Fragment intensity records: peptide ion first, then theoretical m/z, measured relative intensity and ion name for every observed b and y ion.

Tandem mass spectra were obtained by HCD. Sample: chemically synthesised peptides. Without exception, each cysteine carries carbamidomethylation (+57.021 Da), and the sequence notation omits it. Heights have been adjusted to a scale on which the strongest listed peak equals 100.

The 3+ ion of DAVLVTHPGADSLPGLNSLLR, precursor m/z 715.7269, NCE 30
(869.520 100.0) y8;(435.264 83.1) y8^2+;(286.140 28.8) b3;(930.521 28.1) y18^2+;(187.071 19.8) b2
(1163.569 19.5) b12;(772.468 19.2) y7;(1276.653 18.3) b13;(873.979 14.5) y17^2+;(715.446 12.0) y6
(399.224 10.0) b4;(1409.775 9.6) y14;(602.362 9.1) y5;(715.867 8.0) b15^2+;(736.399 6.3) b7
(705.391 5.7) y14^2+;(824.444 5.1) y16^2+;(980.055 4.6) y19^2+;(498.292 3.9) b5;(175.119 3.6) y1
(488.319 3.4) y4;(961.510 3.2) b10;(773.920 3.2) y15^2+;(1069.636 2.7) y10;(401.287 2.4) y3
(1076.537 2.3) b11;(599.340 1.9) b6

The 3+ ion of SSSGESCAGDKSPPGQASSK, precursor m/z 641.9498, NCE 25
(875.389 100.0) y18^2+;(831.873 74.2) y17^2+;(175.071 33.4) b2;(738.841 30.6) y15^2+;(386.203 27.3) y8^2+
(674.347 18.0) y7;(771.400 17.8) y8;(918.905 11.3) y19^2+;(803.362 8.6) y16^2+;(695.325 8.5) y14^2+
(577.225 7.1) b12^2+;(429.719 6.7) y9^2+

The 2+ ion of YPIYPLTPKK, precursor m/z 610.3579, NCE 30
(683.445 100.0) y6;(528.826 83.3) y9^2+;(846.508 81.1) y7;(374.207 47.8) b3;(959.592 46.4) y8
(261.123 42.7) b2;(372.261 41.0) y3;(537.271 17.5) b4;(1056.645 13.4) y9;(147.113 10.0) y1
(473.308 8.4) y4;(423.758 6.2) y7^2+;(848.455 5.5) b7;(342.226 5.3) y6^2+;(275.208 3.4) y2
(586.392 3.1) y5;(1073.603 2.5) b9;(747.408 1.9) b6;(480.300 1.8) y8^2+;(634.324 1.0) b5

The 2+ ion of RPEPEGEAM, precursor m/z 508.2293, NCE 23
(866.400 100.0) b8;(795.363 97.6) b7;(150.058 61.9) y1;(221.095 52.0) y2;(433.704 37.1) b8^2+
(398.185 20.3) b7^2+;(609.299 10.9) b5;(383.204 10.3) b3;(254.161 7.9) b2;(633.255 6.8) y6
(666.321 6.4) b6;(762.297 2.5) y7;(407.159 2.3) y4;(350.138 1.1) y3;(333.664 1.0) b6^2+
(480.257 0.6) b4

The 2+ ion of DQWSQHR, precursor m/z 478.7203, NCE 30
(713.348 100.0) y5;(527.268 67.5) y4;(244.093 56.6) b2;(175.119 25.7) y1;(357.178 20.5) y5^2+
(312.178 6.7) y2;(440.236 5.2) y3

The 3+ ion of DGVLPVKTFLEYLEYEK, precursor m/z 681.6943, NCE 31
(272.124 100.0) b3;(829.937 85.7) y13^2+;(886.479 47.0) y14^2+;(844.409 29.1) y6;(731.877 28.8) y11^2+
(681.345 24.5) y5;(973.451 24.4) y7;(1334.651 19.2) y10;(568.261 17.2) y4;(439.219 15.9) y3
(1086.535 12.3) y8;(385.208 10.7) b4;(173.056 10.4) b2;(1233.604 9.1) y9;(957.540 9.1) b9
(147.113 7.8) y1;(1462.746 7.2) y11;(781.411 7.2) y12^2+;(810.472 6.1) b8;(276.155 5.8) y2
(1199.667 5.1) b11;(1070.625 2.2) b10;(422.708 1.4) y6^2+;(341.176 1.3) y5^2+;(1561.815 1.1) y12

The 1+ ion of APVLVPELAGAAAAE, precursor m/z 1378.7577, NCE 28
(480.318 100.0) b5;(899.447 95.4) y10;(381.250 66.9) b4;(890.535 21.5) b9;(819.497 21.2) b8
(1018.593 20.1) b11;(1089.630 17.8) b12;(268.166 16.7) b3;(1160.667 13.6) b13;(947.556 9.8) b10
(706.413 8.5) b7;(1231.704 7.1) b14;(560.267 6.8) y7;(673.352 6.0) y8;(998.515 5.5) y11
(489.230 5.4) y6;(577.371 3.8) b6;(169.097 3.5) b2;(1111.599 1.2) y12;(361.172 1.1) y4
(290.135 1.1) y3;(432.209 0.8) y5;(219.098 0.6) y2;(1307.721 0.5) y14;(802.394 0.3) y9

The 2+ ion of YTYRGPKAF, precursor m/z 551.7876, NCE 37
(237.123 100.0) y2;(166.086 75.3) y1;(469.248 72.5) b8^2+;(866.452 63.8) b7;(939.505 55.5) y8
(838.457 55.3) y7;(641.304 34.6) b5;(584.283 24.6) b4;(265.118 22.8) b2;(675.394 10.2) y6
(937.489 9.1) b8;(738.357 7.4) b6;(433.730 7.3) b7^2+;(519.293 6.2) y5;(470.256 6.2) y8^2+
(365.218 4.4) y3;(462.271 3.5) y4;(321.156 3.4) b5^2+;(419.732 2.4) y7^2+;(369.682 1.2) b6^2+

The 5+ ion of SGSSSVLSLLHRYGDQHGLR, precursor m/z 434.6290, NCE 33
(175.119 100.0) y1;(676.353 84.6) y11^2+;(619.810 83.6) y10^2+;(776.411 43.9) y13^2+;(610.342 39.0) y5
(345.224 34.3) y3;(551.281 33.3) y9^2+;(732.895 30.4) y12^2+;(145.061 23.9) b2;(517.943 23.3) y13^3+
(482.283 22.8) y4;(451.237 19.7) y11^3+;(413.543 19.5) y10^3+;(241.645 14.4) y4^2+;(945.454 13.1) y8
(832.953 11.5) y14^2+;(288.203 7.9) y2;(555.638 7.7) y14^3+;(232.093 7.3) b3;(488.932 5.9) y12^3+
(782.390 5.5) y7;(406.157 5.2) b5